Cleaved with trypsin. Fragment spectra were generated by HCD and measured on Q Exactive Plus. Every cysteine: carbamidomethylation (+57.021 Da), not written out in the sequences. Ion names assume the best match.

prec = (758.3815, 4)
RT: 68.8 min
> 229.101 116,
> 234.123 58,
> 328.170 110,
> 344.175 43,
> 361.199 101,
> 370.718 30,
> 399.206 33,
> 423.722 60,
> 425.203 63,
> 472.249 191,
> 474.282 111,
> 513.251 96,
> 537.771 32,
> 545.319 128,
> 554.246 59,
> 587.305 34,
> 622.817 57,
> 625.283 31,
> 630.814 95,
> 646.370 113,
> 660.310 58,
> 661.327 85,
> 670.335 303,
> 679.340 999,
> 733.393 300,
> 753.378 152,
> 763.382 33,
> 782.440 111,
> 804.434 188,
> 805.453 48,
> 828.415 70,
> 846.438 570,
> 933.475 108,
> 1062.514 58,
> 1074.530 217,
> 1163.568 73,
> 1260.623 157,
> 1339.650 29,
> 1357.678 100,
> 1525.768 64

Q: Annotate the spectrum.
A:
ion	m/z
y2 +WR	361.199
y3 +I	474.282
y4 +A	545.319
y5 +T	646.370
y6 +S	733.393
y7 +A	804.434
y8 +E	933.475
y9 +E	1062.514
y10 +T	1163.568
y11 +P	1260.623
y11^2	630.814
y12 +P	1357.678
y12^2	679.340
y14 +PA	1525.768
y14^2	763.382
b8	846.438
b8^2	423.722
b9^2 +P	472.249
b10 +M	1074.530
b10^2	537.771
b11^2 +V	587.305
b12^2 +A	622.817
b14^2 +NF	753.378
y2-NH3	344.175
y12-H2O	1339.650
y12-H2O^2	670.335
b8-CH4SO	782.440
internal-PM	229.101
internal-PMV	328.170
internal-PMVA	399.206
internal-PPTE	425.203
internal-PMVAN	513.251
internal-PPTEE	554.246
internal-PPTEEA	625.283

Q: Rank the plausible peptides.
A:
- KGM[Oxidation]DTLALPMVANFPAPPTEEASTAIWR | 99%

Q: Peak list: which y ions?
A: y2, y3, y4, y5, y6, y7, y8, y9, y10, y11, y12 and y14.

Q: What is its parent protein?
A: Soluble lytic murein transglycosylase SdpA (sdpA, A0A0H3C7P1), residues 278 to 305.